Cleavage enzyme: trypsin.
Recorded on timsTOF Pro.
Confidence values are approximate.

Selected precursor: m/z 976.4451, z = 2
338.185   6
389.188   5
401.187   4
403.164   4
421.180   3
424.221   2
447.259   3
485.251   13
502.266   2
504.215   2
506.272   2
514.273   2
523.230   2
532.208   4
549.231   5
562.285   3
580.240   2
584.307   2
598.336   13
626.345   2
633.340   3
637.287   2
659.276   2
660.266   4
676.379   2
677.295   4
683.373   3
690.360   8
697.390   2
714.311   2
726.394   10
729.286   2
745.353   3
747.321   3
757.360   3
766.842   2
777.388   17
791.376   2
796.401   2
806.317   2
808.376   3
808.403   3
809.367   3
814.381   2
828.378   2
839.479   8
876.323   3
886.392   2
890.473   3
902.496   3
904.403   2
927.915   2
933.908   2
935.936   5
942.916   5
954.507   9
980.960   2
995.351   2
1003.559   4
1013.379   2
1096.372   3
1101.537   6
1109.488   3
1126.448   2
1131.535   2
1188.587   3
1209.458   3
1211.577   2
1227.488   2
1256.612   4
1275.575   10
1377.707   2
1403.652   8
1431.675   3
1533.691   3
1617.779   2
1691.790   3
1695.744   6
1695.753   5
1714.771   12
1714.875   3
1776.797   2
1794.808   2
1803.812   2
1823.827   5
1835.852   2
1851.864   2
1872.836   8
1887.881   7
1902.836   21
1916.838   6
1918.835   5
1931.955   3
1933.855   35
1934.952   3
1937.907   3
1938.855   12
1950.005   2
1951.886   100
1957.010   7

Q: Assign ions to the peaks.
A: [(338.19, "y2"), (403.16, "b3-17"), (424.22, "internal LFY"), (485.25, "y3"), (504.22, "internal M(ox)DLQ"), (532.21, "b4-17"), (549.23, "b4"), (598.34, "y4"), (659.28, "b5-18"), (660.27, "b5-17"), (677.30, "b5"), (726.39, "y5"), (766.84, "y11^2"), (839.48, "y6"), (954.51, "y7"), (1096.37, "b8-17"), (1101.54, "y8"), (1209.46, "b9-17"), (1275.58, "y9"), (1403.65, "y10"), (1695.75, "y12"), (1823.83, "y13")]

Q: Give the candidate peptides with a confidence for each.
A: QQYEQC(pam)M(ox)DLQLFYR
Estimated confidence: secure, 99%